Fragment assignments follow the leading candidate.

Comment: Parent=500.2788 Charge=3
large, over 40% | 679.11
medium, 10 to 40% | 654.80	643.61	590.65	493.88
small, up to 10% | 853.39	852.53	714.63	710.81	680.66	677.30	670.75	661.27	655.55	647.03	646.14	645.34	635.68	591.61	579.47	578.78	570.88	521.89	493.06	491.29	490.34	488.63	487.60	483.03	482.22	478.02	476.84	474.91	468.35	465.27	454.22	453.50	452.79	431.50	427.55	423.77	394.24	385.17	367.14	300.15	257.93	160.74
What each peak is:
ion	m/z
y3-NH3	385.17
y13³⁺	476.84
y10²⁺	578.78
y11²⁺	643.61
y12²⁺	679.11
y13²⁺	714.63
Possible identities:
  AAAENGEEVILVRK, 0.99
Mods: none
Precursor error: -0.4 ppm
Cleavages seen: 4 of 13
From protein: Pyruvate, phosphate dikinase (CPZ25_001755, A0A4V1GLK3)
Neutral mass: 1497.815 Da

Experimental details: In terms of species, the sample is from Eubacterium maltosivorans. Cells harvested at late exponential phase; in-stage-tip preparation with DTT reduction, acrylamide alkylation, on-tip trypsin digestion on C18 membranes; nanoLC-MS/MS on an LTQ-Orbitrap XL. The enzyme used for digestion was trypsin. Note that fragmentation was by CID. MS2 resolution: low (0.5 m/z tolerance).